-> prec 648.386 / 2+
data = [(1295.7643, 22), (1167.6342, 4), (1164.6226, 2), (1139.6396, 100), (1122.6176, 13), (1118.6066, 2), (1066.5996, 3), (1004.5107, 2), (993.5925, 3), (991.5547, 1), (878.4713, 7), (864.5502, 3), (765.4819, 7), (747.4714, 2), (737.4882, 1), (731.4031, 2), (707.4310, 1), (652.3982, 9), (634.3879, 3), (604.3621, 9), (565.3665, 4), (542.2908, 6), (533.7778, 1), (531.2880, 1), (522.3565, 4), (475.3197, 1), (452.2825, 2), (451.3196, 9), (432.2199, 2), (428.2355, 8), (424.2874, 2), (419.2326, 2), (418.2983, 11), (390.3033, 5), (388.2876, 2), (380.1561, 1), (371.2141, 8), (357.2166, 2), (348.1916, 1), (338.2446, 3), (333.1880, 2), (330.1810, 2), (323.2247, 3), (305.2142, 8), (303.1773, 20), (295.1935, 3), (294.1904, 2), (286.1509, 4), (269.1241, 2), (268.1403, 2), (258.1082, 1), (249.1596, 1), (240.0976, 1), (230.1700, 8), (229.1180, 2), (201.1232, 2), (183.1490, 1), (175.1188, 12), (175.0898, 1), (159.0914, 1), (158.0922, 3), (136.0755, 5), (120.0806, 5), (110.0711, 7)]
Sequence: [TMTpro]-IFSIVEQR
Estimated confidence: 0.99
Matched intensity: 37%; Bond coverage: 7 of 7; Protein: Histidine--tRNA ligase, cytoplasmic (Hars1, Q61035); Position in protein: 389-396; Measured neutral mass: 1294.757 Da; Order not shown by the fragments: none
Identified fragments: y1 (175.1188); y2 (303.1773); y3 (432.2199); y4 (531.2880); y6 (731.4031); y7 (878.4713); b1 (418.2983); b2 (565.3665); b3 (652.3982); b4 (765.4819); b5 (864.5502); b6 (993.5925); y1-17 (158.0922); y2-17 (286.1509); b3-18 (634.3879); b4-18 (747.4714); a1 (390.3033); a4 (737.4882); precursor (1295.7643); int(FSI-18) (330.1810); int(FSI) (348.1916); immonium F (120.0806); intact tag (305.2142)

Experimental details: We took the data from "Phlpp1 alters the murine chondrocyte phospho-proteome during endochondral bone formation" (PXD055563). The sample material stems from Mus musculus. Conditions of this sample: material: chondrocytes; extract: total protein (unenriched); fraction: 05. Protease for the digest: trypsin. Mass spectrometer: Orbitrap Fusion Lumos.